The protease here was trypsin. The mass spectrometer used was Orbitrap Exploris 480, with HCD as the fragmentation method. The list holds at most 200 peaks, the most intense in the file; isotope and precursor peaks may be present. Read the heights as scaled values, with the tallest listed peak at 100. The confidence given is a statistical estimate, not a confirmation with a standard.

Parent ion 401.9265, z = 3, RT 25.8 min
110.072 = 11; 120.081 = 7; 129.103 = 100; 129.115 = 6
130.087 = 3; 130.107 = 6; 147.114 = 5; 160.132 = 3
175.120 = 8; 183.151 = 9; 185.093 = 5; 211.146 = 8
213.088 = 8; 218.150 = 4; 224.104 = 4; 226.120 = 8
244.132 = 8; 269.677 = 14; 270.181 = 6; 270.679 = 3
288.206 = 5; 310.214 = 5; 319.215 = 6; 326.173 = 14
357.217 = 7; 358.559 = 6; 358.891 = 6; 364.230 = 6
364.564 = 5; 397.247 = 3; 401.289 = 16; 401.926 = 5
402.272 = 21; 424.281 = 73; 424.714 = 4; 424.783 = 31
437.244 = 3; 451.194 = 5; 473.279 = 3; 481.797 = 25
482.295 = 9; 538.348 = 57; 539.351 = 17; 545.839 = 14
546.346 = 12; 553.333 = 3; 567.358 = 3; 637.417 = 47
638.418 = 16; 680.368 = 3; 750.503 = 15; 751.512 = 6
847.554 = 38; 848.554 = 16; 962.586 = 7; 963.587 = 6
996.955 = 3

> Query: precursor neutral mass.
Result 1202.758 Da; calc: (m/z − 1.00728) × 3.

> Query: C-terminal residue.
Arginine (R).

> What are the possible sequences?
  IKDPLVHLLR (almost certain, 99%)

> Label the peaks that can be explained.
110.072 is H immonium; 129.115 is R immonium; 175.120 is y1; 183.151 is int. PL-CO; 185.093 is int. DP-CO; 211.146 is int. PL; 213.088 is int. DP; 244.132 is int. KD; 269.677 is y4++; 270.181 is y4++ isotope; 288.206 is y2; 310.214 is int. PLV; 319.215 is y5++; 326.173 is int. DPL; 357.217 is b3; 364.230 is y9+++; 364.564 is y9+++ isotope; 401.926 is p+++; 424.281 is y7++; 424.783 is y7++ isotope; 437.244 is b4-NH3; 473.279 is y8-NH3++; 481.797 is y8++; 482.295 is y8++ isotope; 538.348 is y4; 539.351 is y4 isotope; 545.839 is y9++; 546.346 is y9++ isotope; 567.358 is b5; 637.417 is y5; 638.418 is y5 isotope; 750.503 is y6; 751.512 is y6 isotope; 847.554 is y7; 848.554 is y7 isotope; 962.586 is y8; 963.587 is y8 isotope